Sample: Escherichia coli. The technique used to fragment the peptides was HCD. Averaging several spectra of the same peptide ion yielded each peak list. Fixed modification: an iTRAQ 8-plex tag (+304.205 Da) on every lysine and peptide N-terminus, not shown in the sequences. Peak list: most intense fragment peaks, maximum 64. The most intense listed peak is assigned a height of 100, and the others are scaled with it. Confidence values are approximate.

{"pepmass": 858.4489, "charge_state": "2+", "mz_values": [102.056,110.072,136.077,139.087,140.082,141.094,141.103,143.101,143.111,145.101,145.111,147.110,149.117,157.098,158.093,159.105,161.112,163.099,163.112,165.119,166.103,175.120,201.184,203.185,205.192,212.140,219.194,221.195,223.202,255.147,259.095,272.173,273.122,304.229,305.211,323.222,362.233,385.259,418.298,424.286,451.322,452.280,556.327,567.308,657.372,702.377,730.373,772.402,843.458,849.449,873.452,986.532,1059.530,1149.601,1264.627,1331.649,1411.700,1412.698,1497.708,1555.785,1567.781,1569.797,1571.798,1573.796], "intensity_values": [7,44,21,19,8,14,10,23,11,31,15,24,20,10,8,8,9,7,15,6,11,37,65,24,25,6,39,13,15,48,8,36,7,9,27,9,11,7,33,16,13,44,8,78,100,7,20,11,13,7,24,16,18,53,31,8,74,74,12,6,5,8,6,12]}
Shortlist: {"FDYLTDTGNLPR": "very high, 99%"}
Modifications: only the fixed ones
Molecular formula: C70[13C]7H118N19[15N]O24
Monoisotopic mass: 1714.8833 Da
Backbone bonds with an ion: 10 of 11
Species: Escherichia coli
Order taken from the database: G8-N9
Assigned peaks: Imm-Y at 136.077, y1-NH3 at 158.093, y1 at 175.120, y2-NH3 at 255.147, y2 at 272.173, int. TGN at 273.122, cleaved tag at 305.211, y3 at 385.259, a1 at 424.286, b1 at 452.280, y5 at 556.327, b2 at 567.308, y6 at 657.372, a3 at 702.377, b3 at 730.373, y7 at 772.402, b4 at 843.458, p-H2O(2+) at 849.449, y8 at 873.452, y9 at 986.532, b6 at 1059.530, y10 at 1149.601, y11 at 1264.627, b9 at 1331.649